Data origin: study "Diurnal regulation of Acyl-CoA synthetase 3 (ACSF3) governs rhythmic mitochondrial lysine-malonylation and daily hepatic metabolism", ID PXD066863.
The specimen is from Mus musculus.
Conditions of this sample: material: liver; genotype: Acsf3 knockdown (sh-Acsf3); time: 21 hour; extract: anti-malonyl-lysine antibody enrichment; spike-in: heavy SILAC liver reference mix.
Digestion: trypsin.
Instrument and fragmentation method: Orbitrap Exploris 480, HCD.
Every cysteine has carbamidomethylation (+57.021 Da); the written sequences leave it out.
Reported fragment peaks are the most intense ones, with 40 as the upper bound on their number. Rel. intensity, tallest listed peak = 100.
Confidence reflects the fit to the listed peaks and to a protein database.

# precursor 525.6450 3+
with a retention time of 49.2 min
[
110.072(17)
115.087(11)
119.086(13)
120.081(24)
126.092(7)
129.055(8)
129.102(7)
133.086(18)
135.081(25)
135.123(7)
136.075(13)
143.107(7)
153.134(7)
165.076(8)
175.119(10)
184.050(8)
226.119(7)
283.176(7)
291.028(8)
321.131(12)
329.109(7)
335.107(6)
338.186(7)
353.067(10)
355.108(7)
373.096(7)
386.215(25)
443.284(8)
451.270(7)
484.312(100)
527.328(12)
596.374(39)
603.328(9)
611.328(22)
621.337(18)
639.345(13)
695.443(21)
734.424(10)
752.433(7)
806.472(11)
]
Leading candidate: VTHLSTLQVGSLSVK[Label:13C(6)] (confidence 0.99)
Mods: a heavy SILAC label on K15 | Chemical formula: C63[13C]6H121N19O22 | Calculated monoisotopic mass: 1573.9135 Da | Cleavages seen: 7 of 14 | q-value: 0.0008 | Protein: Hydroxyacylglutathione hydrolase, mitochondrial (Hagh, Q99KB8) | Stretches of unproven order: V1-H3, S5-T6, G10-V14
Peak annotations: imm(H) (110.07) | y1-H2O (135.12) | y1 (153.13) | b3 (338.19) | b4 (451.27) | y6 (596.37) | b6-H2O (621.34) | b6 (639.35) | y7 (695.44) | b7-H2O (734.42) | b7 (752.43) | y8-NH3 (806.47)